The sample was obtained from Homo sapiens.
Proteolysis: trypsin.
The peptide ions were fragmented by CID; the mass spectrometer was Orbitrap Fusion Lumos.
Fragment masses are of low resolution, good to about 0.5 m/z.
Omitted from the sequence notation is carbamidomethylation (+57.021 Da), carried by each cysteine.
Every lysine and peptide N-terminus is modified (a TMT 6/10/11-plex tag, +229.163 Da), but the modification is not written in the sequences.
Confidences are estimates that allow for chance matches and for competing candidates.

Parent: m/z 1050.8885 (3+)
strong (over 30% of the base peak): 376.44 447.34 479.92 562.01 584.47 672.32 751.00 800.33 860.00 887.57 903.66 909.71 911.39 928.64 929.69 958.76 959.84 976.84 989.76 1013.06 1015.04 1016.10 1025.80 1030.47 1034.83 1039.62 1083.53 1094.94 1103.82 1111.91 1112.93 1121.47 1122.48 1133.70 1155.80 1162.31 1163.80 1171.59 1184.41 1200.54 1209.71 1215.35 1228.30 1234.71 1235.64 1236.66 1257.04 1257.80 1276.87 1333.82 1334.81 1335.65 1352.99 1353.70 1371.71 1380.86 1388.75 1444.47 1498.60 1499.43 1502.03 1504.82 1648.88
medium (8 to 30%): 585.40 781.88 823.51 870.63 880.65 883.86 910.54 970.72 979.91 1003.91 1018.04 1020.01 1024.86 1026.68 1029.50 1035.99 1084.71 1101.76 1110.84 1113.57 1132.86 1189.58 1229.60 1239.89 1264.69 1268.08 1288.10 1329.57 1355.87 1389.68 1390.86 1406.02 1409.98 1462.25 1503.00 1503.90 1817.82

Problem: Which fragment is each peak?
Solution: 376.44 -> y1 +K; 447.34 -> y2 +A; 584.47 -> y3 +H; 928.64 -> y6 +CAI; 1155.80 -> y8 +NL; 1371.71 -> y10 +DT; 1817.82 -> y14; 909.71 -> y14 2+; 1132.86 -> y18 2+; 887.57 -> b6; 1121.47 -> b8 +AY; 1234.71 -> b9 +L; 1333.82 -> b10 +V; 1390.86 -> b11 +G; 1503.90 -> b12 +L; 1352.99 -> b22 2+; 870.63 -> b6-NH3; 989.76 -> b16-H2O 2+; 958.76 -> b7 or y15 2+; 585.40 -> y3 M+1; 1122.48 -> b8 M+1; 1235.64 -> b9 M+1

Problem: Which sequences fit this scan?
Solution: LQEASEAYLVGLFEDTNLCAIHAK
Assignment confidence: confident, 99%

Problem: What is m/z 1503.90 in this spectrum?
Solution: Peak m/z 1503.90 -> b12: the first 12 residues (LQEASEAYLVGL), charge 1+.

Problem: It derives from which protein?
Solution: Histone H3.3 (H3-3A, P84243), residues 93 to 116; it is shared, with other genes numbering 1.

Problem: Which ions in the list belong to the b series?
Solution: b6, b8, b9, b10, b11, b12 and b22.

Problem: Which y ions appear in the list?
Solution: y1, y2, y3, y6, y8, y10, y14 and y18.